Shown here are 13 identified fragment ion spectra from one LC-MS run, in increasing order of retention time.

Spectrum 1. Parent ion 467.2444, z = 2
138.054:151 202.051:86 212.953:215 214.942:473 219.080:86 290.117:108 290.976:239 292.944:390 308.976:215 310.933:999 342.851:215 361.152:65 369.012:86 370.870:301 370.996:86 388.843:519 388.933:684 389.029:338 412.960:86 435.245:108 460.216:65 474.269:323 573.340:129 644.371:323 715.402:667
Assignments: y5 at 474.269; y6 at 573.340; y7 at 644.371; y8 at 715.402; b2 at 219.080; b3 at 290.117; b4 at 361.152; b5 at 460.216; precursor-CH4SO++ at 435.245
Putative peptide: AM(+15.99)AAVAAQGK
Probability correct: 0.90
Not ruled out: none in contention
Calculated mass: 932.4750 Da

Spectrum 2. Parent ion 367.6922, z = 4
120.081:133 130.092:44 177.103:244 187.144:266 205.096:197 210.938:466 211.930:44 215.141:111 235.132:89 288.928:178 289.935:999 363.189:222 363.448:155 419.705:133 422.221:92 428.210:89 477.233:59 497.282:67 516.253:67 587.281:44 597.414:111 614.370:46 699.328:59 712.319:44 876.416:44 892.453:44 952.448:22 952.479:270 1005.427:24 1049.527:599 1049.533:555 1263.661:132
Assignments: y7++ at 428.210; y8 at 952.479; y9 at 1049.527; y11 at 1263.661; b2 at 205.096; y5-NH3 at 587.281; y7-NH3++ at 419.705; y9-H2O++ at 516.253; a2 at 177.103; precursor-H2O++++ at 363.189; immonium F at 120.081
Putative peptide: GFTLPPHNSRGER
Probability correct: 0.90
Not ruled out: none in contention
Calculated mass: 1466.7379 Da

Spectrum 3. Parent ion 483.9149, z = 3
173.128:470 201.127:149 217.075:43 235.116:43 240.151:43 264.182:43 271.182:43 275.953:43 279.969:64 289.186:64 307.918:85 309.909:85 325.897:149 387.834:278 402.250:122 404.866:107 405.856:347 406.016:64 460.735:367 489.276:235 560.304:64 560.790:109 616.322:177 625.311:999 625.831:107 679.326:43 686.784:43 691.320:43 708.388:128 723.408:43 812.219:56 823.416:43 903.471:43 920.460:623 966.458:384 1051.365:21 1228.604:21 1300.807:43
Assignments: y5 at 708.388; y6 at 823.416; y7 at 920.460; y7++ at 460.735; y9++ at 560.790; y10++ at 625.311; b2 at 201.127; y10-H2O++ at 616.322; b9-H2O at 966.458; a2 at 173.128
Putative peptide: SIESLPDNQKYR
Probability correct: 0.90
Not ruled out: none in contention
Calculated mass: 1448.7260 Da

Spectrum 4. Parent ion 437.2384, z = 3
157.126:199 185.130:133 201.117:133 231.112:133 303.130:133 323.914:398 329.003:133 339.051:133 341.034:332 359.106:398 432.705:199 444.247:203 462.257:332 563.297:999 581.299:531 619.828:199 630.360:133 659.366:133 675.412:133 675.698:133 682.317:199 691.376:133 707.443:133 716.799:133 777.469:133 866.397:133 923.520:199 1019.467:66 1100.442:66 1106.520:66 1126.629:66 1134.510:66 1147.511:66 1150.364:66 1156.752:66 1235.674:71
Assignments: y6 at 707.443; y8 at 923.520; y8++ at 462.257; y10++ at 563.297; y11++ at 619.828; b2 at 185.130
Putative peptide: ALSDSETKAFLK
Probability correct: 0.90
Not ruled out: none in contention
Calculated mass: 1308.6925 Da

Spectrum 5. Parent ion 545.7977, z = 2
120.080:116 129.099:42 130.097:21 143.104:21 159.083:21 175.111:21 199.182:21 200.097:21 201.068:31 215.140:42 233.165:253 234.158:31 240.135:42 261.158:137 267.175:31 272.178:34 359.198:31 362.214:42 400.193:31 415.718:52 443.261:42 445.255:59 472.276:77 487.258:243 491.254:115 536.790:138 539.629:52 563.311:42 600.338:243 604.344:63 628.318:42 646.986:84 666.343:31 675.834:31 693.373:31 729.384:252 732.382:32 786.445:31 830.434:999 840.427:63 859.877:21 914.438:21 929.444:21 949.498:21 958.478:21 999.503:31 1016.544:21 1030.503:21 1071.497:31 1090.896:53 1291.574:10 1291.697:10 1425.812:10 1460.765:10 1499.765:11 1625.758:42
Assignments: y3 at 359.198; y4 at 487.258; y5 at 600.338; y6 at 729.384; y7 at 830.434; y7++ at 415.718; b2 at 261.158; b3 at 362.214; b4 at 491.254; b5 at 604.344; b6 at 732.382; a2 at 233.165; precursor-H2O++ at 536.790; immonium F at 120.080
Putative peptide: FLTEIQSPR
Probability correct: 0.99
Not ruled out: none in contention
Calculated mass: 1089.5819 Da

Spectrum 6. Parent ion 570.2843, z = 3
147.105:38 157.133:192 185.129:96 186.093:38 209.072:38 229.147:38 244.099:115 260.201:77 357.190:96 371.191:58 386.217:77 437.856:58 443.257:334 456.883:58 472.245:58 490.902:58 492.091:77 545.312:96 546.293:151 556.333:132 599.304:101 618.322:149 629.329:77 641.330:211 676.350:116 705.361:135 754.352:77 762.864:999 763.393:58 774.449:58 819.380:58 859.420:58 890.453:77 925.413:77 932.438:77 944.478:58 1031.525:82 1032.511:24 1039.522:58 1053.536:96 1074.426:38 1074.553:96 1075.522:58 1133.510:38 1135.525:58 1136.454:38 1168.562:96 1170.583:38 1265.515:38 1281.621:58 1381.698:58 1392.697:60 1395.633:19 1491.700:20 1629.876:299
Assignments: y2 at 260.201; y8 at 1053.536; y9 at 1168.562; y10 at 1281.621; y10++ at 641.330; y11++ at 705.361; y12++ at 762.864; b2 at 185.129; y11-NH3 at 1392.697; y12-NH3++ at 754.352; a2 at 157.133
Putative peptide: ALDQLDDTEYRELK
Probability correct: 0.90
Not ruled out: none in contention
Calculated mass: 1707.8315 Da

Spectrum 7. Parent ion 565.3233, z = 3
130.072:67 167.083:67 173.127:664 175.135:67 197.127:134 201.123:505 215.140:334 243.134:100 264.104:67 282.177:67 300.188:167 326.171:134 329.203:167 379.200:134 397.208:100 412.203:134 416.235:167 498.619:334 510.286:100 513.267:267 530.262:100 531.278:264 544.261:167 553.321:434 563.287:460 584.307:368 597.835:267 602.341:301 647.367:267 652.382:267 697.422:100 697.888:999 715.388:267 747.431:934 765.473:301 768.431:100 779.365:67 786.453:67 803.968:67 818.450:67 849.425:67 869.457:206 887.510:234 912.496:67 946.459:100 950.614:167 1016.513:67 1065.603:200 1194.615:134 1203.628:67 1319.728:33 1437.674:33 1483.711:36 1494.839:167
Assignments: y4 at 553.321; y5 at 652.382; y6 at 765.473; y9 at 1065.603; y10++ at 597.835; y11++ at 647.367; y12++ at 697.888; y13++ at 747.431; y13+++ at 498.619; y14++ at 803.968; b2 at 201.123; b3 at 300.188; b3-H2O at 282.177; a2 at 173.127
Putative peptide: SIVTVEDGKLVHIQR
Probability correct: 0.99
Not ruled out: none in contention
Calculated mass: 1692.9523 Da

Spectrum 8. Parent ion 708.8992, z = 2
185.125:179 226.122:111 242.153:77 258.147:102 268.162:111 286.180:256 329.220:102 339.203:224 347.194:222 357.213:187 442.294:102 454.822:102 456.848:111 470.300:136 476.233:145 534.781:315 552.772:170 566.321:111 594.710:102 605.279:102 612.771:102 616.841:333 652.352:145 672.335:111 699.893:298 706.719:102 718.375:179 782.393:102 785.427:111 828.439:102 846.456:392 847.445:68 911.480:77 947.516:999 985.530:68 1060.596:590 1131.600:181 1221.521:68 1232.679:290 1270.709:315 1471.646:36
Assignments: y3 at 347.194; y4 at 476.233; y5 at 605.279; y6 at 718.375; y7 at 846.456; y8 at 947.516; y9 at 1060.596; y10++ at 566.321; y11 at 1232.679; y11++ at 616.841; y12++ at 652.352; b2 at 185.125; b3 at 286.180; b4 at 357.213; b5 at 470.300; b12 at 1270.709; y2-H2O at 258.147; y7-H2O at 828.439; b3-H2O at 268.162; b4-H2O at 339.203; a4 at 329.220; precursor-H2O++ at 699.893
Putative peptide: LATALTKLEEAEK
Probability correct: 0.99
Not ruled out: none in contention
Calculated mass: 1415.7872 Da

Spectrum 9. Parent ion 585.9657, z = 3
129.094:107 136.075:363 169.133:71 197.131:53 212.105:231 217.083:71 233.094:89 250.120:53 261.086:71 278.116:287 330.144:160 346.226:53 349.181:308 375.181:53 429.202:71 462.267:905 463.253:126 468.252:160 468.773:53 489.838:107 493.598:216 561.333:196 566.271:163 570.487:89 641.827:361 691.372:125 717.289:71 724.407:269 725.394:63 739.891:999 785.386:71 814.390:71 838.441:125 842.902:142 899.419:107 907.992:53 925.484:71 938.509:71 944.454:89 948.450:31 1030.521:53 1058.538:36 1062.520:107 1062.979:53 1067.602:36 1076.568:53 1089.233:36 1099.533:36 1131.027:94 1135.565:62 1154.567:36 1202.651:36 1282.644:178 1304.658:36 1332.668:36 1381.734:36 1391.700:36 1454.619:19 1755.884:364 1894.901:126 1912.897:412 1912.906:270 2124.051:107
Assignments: y7 at 938.509; y9 at 1154.567; y11 at 1282.644; y11++ at 641.827; y12 at 1381.734; y12++ at 691.372; y13++ at 739.891; y13+++ at 493.598; b2 at 278.116; b2-NH3 at 261.086; a2 at 250.120; precursor at 1755.884; immonium Y at 136.075
Putative peptide: YNPVGASELRDLYMK
Probability correct: 0.90
Not ruled out: none in contention
Calculated mass: 1754.8662 Da

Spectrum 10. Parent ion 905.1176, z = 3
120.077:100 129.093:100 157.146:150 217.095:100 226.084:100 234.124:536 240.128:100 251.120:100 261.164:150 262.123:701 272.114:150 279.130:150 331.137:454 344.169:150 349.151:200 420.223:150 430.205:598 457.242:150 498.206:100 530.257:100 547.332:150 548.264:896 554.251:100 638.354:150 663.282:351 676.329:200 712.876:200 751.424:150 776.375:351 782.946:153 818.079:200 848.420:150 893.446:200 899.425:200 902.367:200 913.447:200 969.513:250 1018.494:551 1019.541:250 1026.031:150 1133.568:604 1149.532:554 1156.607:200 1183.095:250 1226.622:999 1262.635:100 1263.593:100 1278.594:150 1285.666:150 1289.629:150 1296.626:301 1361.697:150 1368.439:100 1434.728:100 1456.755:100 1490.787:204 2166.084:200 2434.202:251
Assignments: y5 at 548.264; y6 at 663.282; y7 at 776.375; y9 at 1018.494; y10 at 1149.532; y11 at 1296.626; y19++ at 1133.568; y20++ at 1183.095; y21++ at 1226.622; y21+++ at 818.079; b2 at 262.123; b3 at 349.151; b6 at 676.329; b11 at 1289.629; b14++ at 848.420; b17++ at 1026.031; b18 at 2166.084; y11-H2O at 1278.594; y21-H2O at 2434.202; b3-H2O at 331.137; b4-H2O at 430.205; b5-NH3 at 530.257; b10-H2O at 1156.607; a2 at 234.124; precursor-NH3+++ at 899.425
Putative peptide: NFSVVEQEKIDKFMLELDGTENK
Probability correct: 0.99
Not ruled out: none in contention
Calculated mass: 2712.3316 Da

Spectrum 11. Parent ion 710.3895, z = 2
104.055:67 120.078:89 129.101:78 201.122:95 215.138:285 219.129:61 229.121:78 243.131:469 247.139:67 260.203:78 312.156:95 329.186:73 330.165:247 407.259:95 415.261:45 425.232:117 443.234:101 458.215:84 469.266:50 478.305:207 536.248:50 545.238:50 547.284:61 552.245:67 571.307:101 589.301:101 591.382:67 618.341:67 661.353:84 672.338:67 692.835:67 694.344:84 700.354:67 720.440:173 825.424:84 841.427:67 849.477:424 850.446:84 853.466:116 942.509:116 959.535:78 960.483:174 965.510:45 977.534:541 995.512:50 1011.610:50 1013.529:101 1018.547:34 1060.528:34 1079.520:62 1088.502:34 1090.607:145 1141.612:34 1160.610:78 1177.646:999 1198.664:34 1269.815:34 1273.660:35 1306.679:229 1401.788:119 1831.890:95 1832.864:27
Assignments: y3 at 407.259; y4 at 478.305; y5 at 591.382; y6 at 720.440; y7 at 849.477; y7++ at 425.232; y8 at 977.534; y9 at 1090.607; y10 at 1177.646; y11 at 1306.679; b2 at 243.131; b3 at 330.165; b5 at 571.307; b6 at 700.354; b9 at 1013.529; b11 at 1273.660; y1-H2O at 129.101; y8-H2O at 959.535; y10-NH3 at 1160.610; b3-H2O at 312.156; b9-H2O at 995.512; a2 at 215.138; internal SL at 201.122; immonium F at 120.078
Putative peptide: IESLQEEIAFLK
Probability correct: 0.99
Not ruled out: none in contention
Calculated mass: 1418.7657 Da

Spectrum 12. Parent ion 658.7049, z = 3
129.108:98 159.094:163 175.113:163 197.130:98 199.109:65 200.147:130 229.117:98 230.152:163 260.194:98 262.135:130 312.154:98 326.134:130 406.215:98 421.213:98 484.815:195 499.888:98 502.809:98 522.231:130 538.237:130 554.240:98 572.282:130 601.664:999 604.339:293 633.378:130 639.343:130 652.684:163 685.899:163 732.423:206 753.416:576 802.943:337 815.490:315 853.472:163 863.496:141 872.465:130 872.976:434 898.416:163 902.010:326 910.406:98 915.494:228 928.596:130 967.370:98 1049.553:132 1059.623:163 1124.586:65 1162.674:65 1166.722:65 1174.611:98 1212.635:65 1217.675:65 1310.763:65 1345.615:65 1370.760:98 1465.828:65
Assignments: y7 at 815.490; y8 at 928.596; y9 at 1059.623; y12 at 1370.760; y12++ at 685.899; y15++ at 872.976; b2 at 230.152; b5 at 604.339; b8 at 915.494; y13-H2O at 1465.828; internal PVD at 312.154
Putative peptide: TKFNLPVDMLNLELAKK
Probability correct: 0.90
Not ruled out: none in contention
Calculated mass: 1973.1020 Da

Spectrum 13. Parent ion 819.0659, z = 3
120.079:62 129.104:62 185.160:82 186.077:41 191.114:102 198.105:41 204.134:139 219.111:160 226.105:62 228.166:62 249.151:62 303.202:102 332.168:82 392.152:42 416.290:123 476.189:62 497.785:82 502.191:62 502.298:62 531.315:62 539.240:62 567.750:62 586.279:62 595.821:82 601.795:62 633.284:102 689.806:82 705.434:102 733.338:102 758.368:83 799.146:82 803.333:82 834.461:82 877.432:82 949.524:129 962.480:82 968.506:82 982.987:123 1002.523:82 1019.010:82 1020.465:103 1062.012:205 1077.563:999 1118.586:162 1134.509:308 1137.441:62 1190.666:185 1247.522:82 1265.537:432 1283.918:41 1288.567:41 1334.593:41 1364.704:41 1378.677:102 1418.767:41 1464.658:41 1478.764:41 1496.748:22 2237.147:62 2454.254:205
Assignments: y2 at 204.134; y3 at 303.202; y4 at 416.290; y7 at 705.434; y8 at 834.461; y11 at 1077.563; y12++ at 595.821; y14 at 1378.677; b2 at 219.111; b11++ at 539.240; b12 at 1134.509; b12++ at 567.750; b13 at 1265.537; b13++ at 633.284; b14++ at 689.806; b21++ at 1020.465; y10-H2O at 1002.523; b13-H2O at 1247.522; a2 at 191.114; immonium F at 120.079
Putative peptide: AFLKAGDSDGDGMIGADEFAALVKG
Probability correct: 0.90
Not ruled out: none in contention
Calculated mass: 2454.1737 Da

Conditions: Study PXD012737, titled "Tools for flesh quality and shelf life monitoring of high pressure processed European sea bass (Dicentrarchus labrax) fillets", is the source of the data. The sample originates from Dicentrarchus labrax. The study tests how high pressure processing (600 MPa, 25 °C, 5 min) affects the quality and shelf life of European sea bass fillets stored at 2 °C, compared with unprocessed control fillets. Label-free SWATH-MS proteomics was run on pooled myofibrillar and sarcoplasmic protein extracts from control and processed fillets after short-term and long-term storage. Protease for the digest: trypsin. Instrument of acquisition: TripleTOF 5600.